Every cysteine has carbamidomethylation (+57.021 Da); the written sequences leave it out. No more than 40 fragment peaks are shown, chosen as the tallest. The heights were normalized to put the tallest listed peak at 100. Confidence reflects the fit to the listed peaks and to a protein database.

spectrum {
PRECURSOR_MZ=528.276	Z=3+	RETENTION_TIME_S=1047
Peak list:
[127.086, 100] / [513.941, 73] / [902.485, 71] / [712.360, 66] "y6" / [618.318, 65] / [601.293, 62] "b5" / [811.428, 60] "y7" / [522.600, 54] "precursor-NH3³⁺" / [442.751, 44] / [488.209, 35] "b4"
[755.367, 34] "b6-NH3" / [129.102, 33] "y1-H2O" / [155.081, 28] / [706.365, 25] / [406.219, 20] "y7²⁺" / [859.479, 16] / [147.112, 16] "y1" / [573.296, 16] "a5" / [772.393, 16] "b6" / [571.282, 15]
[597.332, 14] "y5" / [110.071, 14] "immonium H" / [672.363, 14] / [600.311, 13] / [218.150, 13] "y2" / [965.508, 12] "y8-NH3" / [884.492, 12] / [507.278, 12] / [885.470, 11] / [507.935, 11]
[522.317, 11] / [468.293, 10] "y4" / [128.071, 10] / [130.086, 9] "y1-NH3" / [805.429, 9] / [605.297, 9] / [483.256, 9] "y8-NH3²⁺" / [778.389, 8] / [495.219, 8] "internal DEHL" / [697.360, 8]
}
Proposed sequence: RDESLK[Carbamyl]VDEHLAK - very likely
Calculated mass: 1581.8111 Da; Explained intensity: 47%; Bonds covered: 8 of 12; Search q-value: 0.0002; Protein's organism: Homo sapiens; Stretches of unproven order: R1-S4, H10-L11

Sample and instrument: Sample source (organism): Homo sapiens. Experimental condition: material: colon biopsy tissue; clinical group: severe ulcerative colitis; treatment: none (no infliximab history). Digestion enzyme: trypsin. How were the spectra acquired? On Orbitrap Exploris 480, using HCD.